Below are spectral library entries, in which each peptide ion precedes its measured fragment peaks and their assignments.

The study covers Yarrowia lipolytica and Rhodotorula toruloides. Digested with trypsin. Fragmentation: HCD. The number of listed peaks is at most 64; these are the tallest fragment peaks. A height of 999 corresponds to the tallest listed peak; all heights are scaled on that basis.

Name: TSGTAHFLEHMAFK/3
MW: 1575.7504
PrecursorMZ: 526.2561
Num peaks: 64
110.070 154 Imm-H
120.080 175 Imm-F
129.101 125 y1-H2O
130.085 75 y1-NH3
136.075 168
147.112 132 y1
158.092 67
161.091 244 a2
173.128 68
175.118 155
178.314 74
180.101 106
185.164 263
189.086 176 b2
195.076 64
213.086 78
213.158 67
228.133 144
231.097 154
241.081 125
259.092 266
261.125 89
294.179 87 y2
322.187 127
365.219 69 y3
406.204 158
409.207 76
413.197 81
423.234 313
463.565 68 y12^3
468.208 74
492.575 121 y13^3
494.271 493
496.254 80 y4
505.575 124
508.249 166
514.247 131
517.248 348
520.253 244 p-H2O^3
535.248 63
539.246 206
548.260 61
565.308 392
580.289 151 y9^2
592.268 193
615.807 96 y10^2
662.326 138
666.330 96 y11^2
679.351 783
681.333 121
681.834 238
685.834 116 y12-H2O^2
694.842 999 y12^2
718.344 118
729.350 141 y13-H2O^2
738.358 719 y13^2
758.318 67
790.409 281
792.433 342
817.410 85
838.419 113
875.444 113 y7
937.442 72
1022.511 112 y8
Chance of being right: 0.99

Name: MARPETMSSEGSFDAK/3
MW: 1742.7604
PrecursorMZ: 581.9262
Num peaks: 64
120.080 75 Imm-F
129.065 40
129.101 75 y1-H2O
147.075 49 internal SS-CO
147.112 77 y1
157.060 39 internal SS-H2O
175.070 48 internal SS
175.089 40 a2
189.086 62 internal SE-CO
199.070 48 internal SE-H2O
217.081 76 internal SE
218.149 295 y2
286.102 45
333.176 152 y3
334.662 41 b6-H2O^2
343.667 138 b6^2
359.184 113 b3
362.183 62
371.188 210
395.190 102
400.183 56 b7-H2O^2
407.155 39 internal TMSS
409.188 77 b7^2
411.683 42 y8-H2O^2
420.689 39 y8^2
443.698 100 b8-H2O^2
446.196 57
452.703 134 b8^2
478.205 81
480.244 98 y4
487.214 91 b9-H2O^2
542.729 45
554.377 46
567.275 136 y5
569.921 48
575.924 47 p-H2O^3
585.281 250 b5
624.298 999 y6
642.306 71
658.333 96 a6
668.318 283 b6-H2O
686.328 880 b6
735.331 135 y7-H2O
741.368 79
753.340 450 y7
755.348 50
771.347 46 y14^2
773.348 93
789.373 207 a7
797.865 46 y15-H2O^2
806.866 119 y15^2
817.368 579 b7
822.363 47 y8-H2O
840.372 492 y8
874.362 80
876.401 73 a8
886.389 125 b8-H2O
891.381 53
904.401 262 b8
909.392 83 y9-H2O
927.404 612 y9
973.422 132 b9-H2O
991.432 141 b9
1058.443 40 y10
Chance of being right: 0.99

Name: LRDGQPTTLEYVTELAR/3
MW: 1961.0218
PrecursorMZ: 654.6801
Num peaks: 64
120.080 36
136.075 203 Imm-Y
159.090 29
171.112 47 internal PT-CO
175.118 97 y1
178.327 32
181.096 34 internal PT-H2O
187.143 43 internal TL-CO
199.107 29 internal PT
215.138 94 internal TL
235.143 64 internal YV-CO
243.133 57 internal LE
246.155 73 y2
263.138 199 internal YV
282.144 52
302.148 35
334.178 52 b6^2
359.239 133 y3
361.698 40
373.187 51
374.188 65
375.697 42 b7-H2O^2
384.703 50 b7^2
412.223 43
417.218 182
426.222 316 b8-H2O^2
435.225 92 b8^2
459.762 39
473.758 58
477.771 38
482.763 141 b9-H2O^2
488.282 177 y4
491.770 85 b9^2
538.282 62
542.292 90
547.287 81
556.291 218 b10^2
570.299 389 b5
589.330 830 y5
623.825 37
636.301 57
637.285 53
637.823 111 b11^2
642.673 106
645.317 48
671.343 33
687.351 32 b12^2
688.397 537 y6
737.882 31 b13^2
750.386 64 b7-H2O
768.399 99 b7
782.343 30
825.419 34
837.912 29 y15-H2O^2
851.457 999 y7
869.446 247 b8
954.537 34 a9
962.492 60 y8-H2O
980.503 620 y8
982.531 202 b9
1093.586 201 y9
1111.573 428 b10
1194.634 180 y10
1274.637 152 b11
Chance of being right: 0.99

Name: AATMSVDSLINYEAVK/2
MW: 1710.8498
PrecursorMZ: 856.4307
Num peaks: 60
110.070 40
113.552 34
118.851 41
122.247 41
129.203 42
130.084 52 y1-NH3
139.474 56
143.081 50 b2
147.112 89 y1
159.792 51
162.546 48
167.270 53
169.206 54
178.315 232
205.101 63
226.117 160 b3-H2O
243.039 67
244.128 398 b3
281.161 86
291.656 57
295.139 80
299.166 66
317.217 97 y3
320.127 67 internal TMS
353.143 142
394.204 111
412.220 103
424.181 174
426.185 89
446.263 145 y4
508.222 74
514.300 71
525.234 74
526.234 89
527.238 102
558.367 72
609.326 77 y5
723.362 281 y6
776.388 108 y14-H2O^2
778.371 78
836.449 277 y7
837.973 70
838.448 107
846.943 82
847.447 287
949.533 198 y8
968.586 99
969.602 258
970.617 256
1036.567 374 y9
1084.666 102
1151.591 999 y10
1185.706 104
1250.657 410 y11
1286.755 86
1287.766 102
1337.692 586 y12
1468.744 123 y13
1473.803 88
1708.805 69
Chance of being right: 0.99